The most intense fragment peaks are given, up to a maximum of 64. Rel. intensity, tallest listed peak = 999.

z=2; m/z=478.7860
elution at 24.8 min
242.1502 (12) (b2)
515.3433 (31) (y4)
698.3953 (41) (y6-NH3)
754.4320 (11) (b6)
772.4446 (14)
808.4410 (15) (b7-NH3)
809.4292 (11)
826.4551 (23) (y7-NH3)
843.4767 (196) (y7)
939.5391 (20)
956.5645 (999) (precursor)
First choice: LQAERRAL [0.99]
Mods: none
Formula: C40H73N15O12
Calculated monoisotopic mass: 955.5563 Da
Error: +1.2 ppm
Explained intensity: 97%
Bonds covered: 4 of 7
Precursor neutral mass: 955.557 Da

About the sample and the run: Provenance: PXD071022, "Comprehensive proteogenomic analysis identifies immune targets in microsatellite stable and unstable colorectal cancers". The sample was taken from Homo sapiens. Recorded for this sample: material: primary tumor tissue (colon); clinical group: colorectal adenocarcinoma; extract: HLA class I peptides (W6/32 immunoprecipitation). A protease was not used on the sample before the peptides were measured. The peptides were measured on Orbitrap Ascend.